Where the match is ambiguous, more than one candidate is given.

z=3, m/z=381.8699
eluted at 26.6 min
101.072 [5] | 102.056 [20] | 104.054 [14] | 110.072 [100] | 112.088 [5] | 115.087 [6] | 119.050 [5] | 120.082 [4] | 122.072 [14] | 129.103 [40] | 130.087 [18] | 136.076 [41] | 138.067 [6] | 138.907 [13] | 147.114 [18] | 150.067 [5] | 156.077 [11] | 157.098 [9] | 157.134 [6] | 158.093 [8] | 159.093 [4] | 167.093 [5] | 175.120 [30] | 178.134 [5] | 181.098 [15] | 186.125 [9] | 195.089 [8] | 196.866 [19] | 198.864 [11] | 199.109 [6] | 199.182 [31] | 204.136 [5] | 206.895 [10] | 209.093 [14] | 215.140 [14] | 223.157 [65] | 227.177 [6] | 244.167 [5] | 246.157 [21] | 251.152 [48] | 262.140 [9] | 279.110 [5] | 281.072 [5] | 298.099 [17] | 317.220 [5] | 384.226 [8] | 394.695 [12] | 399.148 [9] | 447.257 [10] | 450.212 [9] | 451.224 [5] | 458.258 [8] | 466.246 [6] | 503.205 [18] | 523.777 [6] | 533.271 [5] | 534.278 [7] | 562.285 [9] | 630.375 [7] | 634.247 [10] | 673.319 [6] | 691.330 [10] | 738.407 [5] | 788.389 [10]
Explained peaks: 129.103 [y1-H2O]; 199.182 [a2]; 102.056 [Imm-E]; 147.114 [y1]; 130.087 [y1-NH3]; 394.695 [y7++]; 447.257 [y4]; 788.389 [y7]; 691.330 [y6]; 262.140 [y2]; 562.285 [y5]; 450.212 [y8-H2O++]; 227.177 [b2]; 673.319 [y6-H2O]
Candidate peptides:
* LIEPEDGKDK, confident
Modifications: none; Chemical formula: C49H82N12O19; Precursor error: +5.2 ppm; Explained intensity: 24%; Backbone bonds with an ion: 7 of 9; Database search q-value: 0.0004; Observed mass: 1142.588 Da; Residues whose order the peaks leave open: G7-K8

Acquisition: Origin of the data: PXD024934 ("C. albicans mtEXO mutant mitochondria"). This one is from Candida albicans. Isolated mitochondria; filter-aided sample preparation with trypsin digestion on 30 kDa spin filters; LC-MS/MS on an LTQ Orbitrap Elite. Conditions of this sample: material: isolated mitochondria; extract: FASP trypsin digest. The digest was prepared with trypsin. How were the spectra acquired? On LTQ Orbitrap Elite, using HCD.